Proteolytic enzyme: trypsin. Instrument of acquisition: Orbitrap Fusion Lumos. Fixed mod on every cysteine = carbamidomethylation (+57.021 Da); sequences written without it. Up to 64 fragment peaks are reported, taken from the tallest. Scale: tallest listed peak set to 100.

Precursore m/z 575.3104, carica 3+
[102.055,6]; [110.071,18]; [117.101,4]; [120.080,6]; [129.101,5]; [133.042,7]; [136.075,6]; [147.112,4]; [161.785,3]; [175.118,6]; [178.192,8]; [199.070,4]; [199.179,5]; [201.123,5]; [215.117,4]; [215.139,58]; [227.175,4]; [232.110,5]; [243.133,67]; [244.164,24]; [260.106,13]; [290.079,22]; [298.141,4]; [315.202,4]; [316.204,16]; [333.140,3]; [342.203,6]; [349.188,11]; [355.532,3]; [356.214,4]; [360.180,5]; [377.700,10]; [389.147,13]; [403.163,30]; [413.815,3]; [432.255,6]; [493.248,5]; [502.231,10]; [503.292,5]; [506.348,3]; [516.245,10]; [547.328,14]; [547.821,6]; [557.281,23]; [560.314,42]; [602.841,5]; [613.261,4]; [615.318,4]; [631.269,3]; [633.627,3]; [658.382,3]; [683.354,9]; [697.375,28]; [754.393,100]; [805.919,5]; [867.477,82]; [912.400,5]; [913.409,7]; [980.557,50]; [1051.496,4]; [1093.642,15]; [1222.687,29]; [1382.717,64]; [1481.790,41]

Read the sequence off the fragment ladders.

Since the precursor at m/z 575.3104 has charge 3+, its neutral mass is 1722.909 Da.

With water plus a proton (19.018) as the starting point, the y ladder from the C-terminus reads:
y1 175.118: +156.100 = R
y 432.255: +257.137 = a gap (could be E + K, or R + T, in either order)
y 503.292: +71.037 = A
y 560.314: +57.022 = G
y 697.375: +137.061 = H
y 754.393: +57.018 = G
y 867.477: +113.084 = L/I
y 980.557: +113.080 = L/I
y 1093.642: +113.085 = L/I
y 1222.687: +129.045 = E
y 1382.717: +160.030 = C(+57.02)
y 1481.790: +99.073 = V
Remainder from the last y ion to MH+: 242.13 = a gap (could be E + L/I, or K + N, in either order)

The b ions, taken from the N-terminus, build up from a proton (1.007):
b2 243.133: +242.126 = a gap (could be E + L/I, or K + N, in either order)
b3 342.203: +99.070 = V
b4 502.231: +160.028 = C(+57.02)
b5 631.269: +129.038 = E

Combined: [gap 242.126]VCELLLGHGA[gap 257.137]R. These steps give only the mass of each gap. L stands for leucine or isoleucine, which have the same mass.

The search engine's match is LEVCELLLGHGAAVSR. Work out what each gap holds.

242.126 = LE (calculated 242.127)
257.137 = AVS (calculated 257.138)
The peptide's calculated mass is 1722.909 Da.

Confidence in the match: 99%
Fragment matches: 102.055 -> immonium E, 110.071 -> immonium H, 133.042 -> immonium C(cam), 175.118 -> y1, 199.179 -> int(LL-CO), 215.139 -> a2, 227.175 -> int(LL), 232.110 -> int(VC-CO), 243.133 -> b2, 260.106 -> int(VC), 290.079 -> int(CE), 342.203 -> b3, 349.188 -> y7²⁺, 356.214 -> int(ELL), 377.700 -> y8²⁺, 389.147 -> int(EVC), 403.163 -> int(CEL), 432.255 -> y4, 502.231 -> b4, 503.292 -> y5, 516.245 -> int(CELL), 547.328 -> y11²⁺, 560.314 -> y6, 602.841 -> y12-H2O²⁺, 613.261 -> b5-H2O, 631.269 -> b5, 683.354 -> y13-NH3²⁺, 697.375 -> y7, 754.393 -> y8, 805.919 -> y15²⁺, 867.477 -> y9, 980.557 -> y10, 1093.642 -> y11, 1222.687 -> y12, 1382.717 -> y13, 1481.790 -> y14